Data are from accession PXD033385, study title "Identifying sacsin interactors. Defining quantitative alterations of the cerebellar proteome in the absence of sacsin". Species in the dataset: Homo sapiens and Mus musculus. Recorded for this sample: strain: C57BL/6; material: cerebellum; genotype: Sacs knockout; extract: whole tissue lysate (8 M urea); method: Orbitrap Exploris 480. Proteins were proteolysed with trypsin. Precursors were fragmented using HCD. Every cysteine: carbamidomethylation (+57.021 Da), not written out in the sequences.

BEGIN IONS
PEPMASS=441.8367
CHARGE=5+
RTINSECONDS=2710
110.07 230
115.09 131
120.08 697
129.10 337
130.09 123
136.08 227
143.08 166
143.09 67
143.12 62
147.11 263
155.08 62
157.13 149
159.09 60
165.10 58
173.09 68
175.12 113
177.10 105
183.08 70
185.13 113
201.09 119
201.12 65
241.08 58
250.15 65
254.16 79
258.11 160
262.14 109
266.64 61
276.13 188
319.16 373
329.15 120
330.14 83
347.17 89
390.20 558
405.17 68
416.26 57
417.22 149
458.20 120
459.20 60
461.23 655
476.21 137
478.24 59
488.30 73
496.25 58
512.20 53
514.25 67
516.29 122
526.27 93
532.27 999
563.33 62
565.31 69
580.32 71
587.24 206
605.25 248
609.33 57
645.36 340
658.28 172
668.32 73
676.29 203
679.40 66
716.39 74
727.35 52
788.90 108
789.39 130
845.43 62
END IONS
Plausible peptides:
1. RPYVIAGLHFDQEVNRYK | very strong, 99%
Elemental formula: C101H153N29O27; Error: -0.9 ppm; Backbone bonds with an ion: 9 of 17; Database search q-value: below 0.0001; Measured neutral mass: 2204.147 Da; Order not shown by the fragments: R1-P2, A6-L8, H9-F10, D11-E13, N15-Y17
Peak identities:
110.07,immonium H
120.08,immonium F
129.10,y1-H2O+
130.09,y1-NH3+
136.08,immonium Y
147.11,y1+
254.16,b2+
417.22,b3+
516.29,b4+
526.27,y8++
580.32,y4+
668.32,y10++
679.40,y5+
788.90,y13++
845.43,y14++
Probably mixed in: EAFQEALAAAGDK, 3+, precursor 440.89. Ions: b2+ 201.09, y2+ 262.14, y3+ 319.16, y4+ 390.20, y5+ 461.23, b4+ 476.21, y6+ 532.27, b5+ 605.25, y7+ 645.36, b6+ 676.29, y8+ 716.39